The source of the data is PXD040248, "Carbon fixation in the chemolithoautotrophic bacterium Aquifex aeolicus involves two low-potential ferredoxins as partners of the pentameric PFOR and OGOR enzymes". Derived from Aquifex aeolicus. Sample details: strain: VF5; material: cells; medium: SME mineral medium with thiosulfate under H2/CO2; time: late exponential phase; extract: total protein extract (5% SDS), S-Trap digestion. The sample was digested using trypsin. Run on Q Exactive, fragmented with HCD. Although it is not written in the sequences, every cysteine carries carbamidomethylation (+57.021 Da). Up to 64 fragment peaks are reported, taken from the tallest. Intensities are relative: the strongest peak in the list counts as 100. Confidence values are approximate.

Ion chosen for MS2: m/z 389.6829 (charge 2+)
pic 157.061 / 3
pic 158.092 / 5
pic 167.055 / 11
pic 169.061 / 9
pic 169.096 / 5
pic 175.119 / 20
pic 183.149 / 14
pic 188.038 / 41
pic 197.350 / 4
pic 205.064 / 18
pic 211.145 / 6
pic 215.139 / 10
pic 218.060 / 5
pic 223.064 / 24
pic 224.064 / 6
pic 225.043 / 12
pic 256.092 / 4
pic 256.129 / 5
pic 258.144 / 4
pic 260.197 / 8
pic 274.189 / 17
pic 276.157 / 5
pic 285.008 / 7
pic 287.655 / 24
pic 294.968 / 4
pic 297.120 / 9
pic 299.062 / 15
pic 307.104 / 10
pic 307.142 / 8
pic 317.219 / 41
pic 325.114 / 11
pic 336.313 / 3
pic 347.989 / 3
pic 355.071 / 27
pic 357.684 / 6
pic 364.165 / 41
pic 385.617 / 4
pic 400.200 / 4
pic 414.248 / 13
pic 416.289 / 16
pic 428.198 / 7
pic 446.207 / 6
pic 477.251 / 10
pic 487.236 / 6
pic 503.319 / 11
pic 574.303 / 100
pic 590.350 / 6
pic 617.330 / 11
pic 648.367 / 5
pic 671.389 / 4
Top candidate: GM(ox)PIGCK
Posterior probability: 98%
PTMs: oxidation on M2 | Error: -0.1 ppm | From protein: Large ribosomal subunit protein uL5 (rplE, O67568) | Observed mass: 777.351 Da | Stretches of unproven order: G1-M2, C6-K7
Assigned peaks:
b(2)	205.064
y(5)^2	287.655
y(2)	307.142
parent-CH4SO^2	357.684
y(3)	364.165
internal-PIGC	428.198
y(4)	477.251
y(5)	574.303